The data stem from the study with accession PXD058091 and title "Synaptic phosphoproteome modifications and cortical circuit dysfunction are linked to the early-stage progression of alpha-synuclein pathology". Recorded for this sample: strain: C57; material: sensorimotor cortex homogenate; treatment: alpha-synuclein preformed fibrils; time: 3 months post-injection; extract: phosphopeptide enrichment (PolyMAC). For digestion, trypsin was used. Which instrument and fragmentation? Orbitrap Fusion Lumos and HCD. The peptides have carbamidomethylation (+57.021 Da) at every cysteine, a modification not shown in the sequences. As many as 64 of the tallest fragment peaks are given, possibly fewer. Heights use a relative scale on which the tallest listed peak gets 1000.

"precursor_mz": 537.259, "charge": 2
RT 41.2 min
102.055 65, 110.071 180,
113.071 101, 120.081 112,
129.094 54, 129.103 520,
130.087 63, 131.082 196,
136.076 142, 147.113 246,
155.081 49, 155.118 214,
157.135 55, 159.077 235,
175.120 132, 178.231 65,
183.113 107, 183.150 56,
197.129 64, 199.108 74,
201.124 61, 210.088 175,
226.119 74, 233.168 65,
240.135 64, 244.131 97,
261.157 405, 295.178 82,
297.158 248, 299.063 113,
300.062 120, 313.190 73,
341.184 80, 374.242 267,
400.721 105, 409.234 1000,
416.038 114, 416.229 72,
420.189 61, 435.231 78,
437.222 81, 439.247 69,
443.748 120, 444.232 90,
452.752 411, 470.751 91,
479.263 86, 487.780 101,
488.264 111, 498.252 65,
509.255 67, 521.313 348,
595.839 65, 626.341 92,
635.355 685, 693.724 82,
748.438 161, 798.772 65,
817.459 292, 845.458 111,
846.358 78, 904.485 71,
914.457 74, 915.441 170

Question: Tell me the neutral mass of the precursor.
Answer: From (m/z − 1.00728) × 2 we get 1072.503 Da.

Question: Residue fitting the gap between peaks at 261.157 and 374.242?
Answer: The two peaks differ by 113.085; this matches leucine or isoleucine (L/I), residue mass 113.084.

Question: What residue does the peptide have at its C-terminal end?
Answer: Lysine, i.e. K.

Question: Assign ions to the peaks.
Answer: y1 147.11, y2 261.16, y3 374.24, y4 521.31, y5 635.36, y6 748.44, y7 915.44, b2 159.08, y1-18 129.10, y1-17 130.09, y2-17 244.13, y7-98 817.46, y7-98(2+) 409.23, y8-98 904.49, y8-98(2+) 452.75, b4-98 341.18, a2 131.08, p-98(2+) 488.26, Imm-F 120.08

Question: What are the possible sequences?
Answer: ASS(ph)LNFLNK (prob. 0.99)

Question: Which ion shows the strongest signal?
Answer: At m/z 409.234 the ion is y7-98(2+), which denotes the last 7 residues (SLNFLNK), charge 2+ after loss of phosphoric acid.

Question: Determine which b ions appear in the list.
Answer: b2.